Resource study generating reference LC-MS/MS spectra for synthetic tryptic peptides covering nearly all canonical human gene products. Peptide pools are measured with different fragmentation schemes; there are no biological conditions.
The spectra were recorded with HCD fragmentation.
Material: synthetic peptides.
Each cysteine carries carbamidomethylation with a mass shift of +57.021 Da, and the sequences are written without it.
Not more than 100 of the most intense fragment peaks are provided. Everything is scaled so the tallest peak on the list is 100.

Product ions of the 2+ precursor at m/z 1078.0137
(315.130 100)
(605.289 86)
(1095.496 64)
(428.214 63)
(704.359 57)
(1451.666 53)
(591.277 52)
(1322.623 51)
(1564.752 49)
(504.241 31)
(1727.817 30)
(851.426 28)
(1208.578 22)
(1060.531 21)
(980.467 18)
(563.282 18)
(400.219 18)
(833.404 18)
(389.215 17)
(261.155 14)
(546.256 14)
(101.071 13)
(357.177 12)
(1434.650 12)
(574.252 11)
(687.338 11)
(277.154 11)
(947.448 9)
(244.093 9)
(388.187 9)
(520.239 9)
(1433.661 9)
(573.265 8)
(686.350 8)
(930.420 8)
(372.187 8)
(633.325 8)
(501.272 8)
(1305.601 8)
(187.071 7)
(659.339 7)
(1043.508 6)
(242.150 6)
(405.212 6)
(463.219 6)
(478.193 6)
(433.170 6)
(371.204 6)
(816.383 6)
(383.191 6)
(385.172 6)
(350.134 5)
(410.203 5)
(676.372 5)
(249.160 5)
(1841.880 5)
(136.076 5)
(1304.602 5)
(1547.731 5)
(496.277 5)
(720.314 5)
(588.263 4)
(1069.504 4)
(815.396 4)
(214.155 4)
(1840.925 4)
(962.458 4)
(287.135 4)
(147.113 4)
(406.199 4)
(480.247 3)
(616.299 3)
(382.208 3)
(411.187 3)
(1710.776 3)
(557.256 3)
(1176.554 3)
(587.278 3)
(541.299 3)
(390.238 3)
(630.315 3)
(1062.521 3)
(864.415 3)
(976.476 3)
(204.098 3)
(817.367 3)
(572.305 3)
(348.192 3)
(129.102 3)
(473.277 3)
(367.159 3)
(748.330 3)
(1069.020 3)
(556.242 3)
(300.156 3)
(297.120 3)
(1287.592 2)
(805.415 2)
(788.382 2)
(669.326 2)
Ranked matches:
* ADQLYLENIDEFVTDQNK, probability 0.99
Modifications: none | Calculated mass: 2154.0117 Da | Error: +0.5 ppm | Cleavages seen: 16 of 17 | Measured neutral mass: 2154.013 Da | Order taken from the database: A1-D2
Annotation:
- Imm-Q, 101.071
- y1-H2O, 129.102
- Imm-Y, 136.076
- y1, 147.113
- b2, 187.071
- internal QL-CO, 214.155
- internal QL, 242.150
- internal DQ, 244.093
- internal LY-CO, 249.160
- y2, 261.155
- internal LY, 277.154
- a3, 287.135
- b3-H2O, 297.120
- b3, 315.130
- internal FVT, 348.192
- internal DQL, 357.177
- y3-H2O, 371.204
- y3-NH3, 372.187
- internal YLE-H2O, 388.187
- y3, 389.215
- internal LYL, 390.238
- a4, 400.219
- internal QLY, 405.212
- internal YLE, 406.199
- b4-H2O, 410.203
- b4-NH3, 411.187
- b4, 428.214
- internal FVTD, 463.219
- y4, 504.241
- internal DQLY, 520.239
- a5, 563.282
- b5-H2O, 573.265
- b5-NH3, 574.252
- y5-H2O, 587.278
- y5-NH3, 588.263
- b5, 591.277
- y5, 605.289
- b6-H2O, 686.350
- b6-NH3, 687.338
- b6, 704.359
- a7, 805.415
- b7-H2O, 815.396
- b7-NH3, 816.383
- b7, 833.404
- y7, 851.426
- y14++, 864.415
- b8-NH3, 930.420
- b8, 947.448
- y8-H2O, 962.458
- y16-NH3++, 976.476
- y8, 980.467
- b9-NH3, 1043.508
- b9, 1060.531
- prec-NH3++, 1069.504
- y9, 1095.496
- y10, 1208.578
- b11, 1304.602
- y11-NH3, 1305.601
- y11, 1322.623
- b12-H2O, 1433.661
- b12-NH3, 1434.650
- b12, 1451.666
- y13-NH3, 1547.731
- y13, 1564.752
- y14-NH3, 1710.776
- y14, 1727.817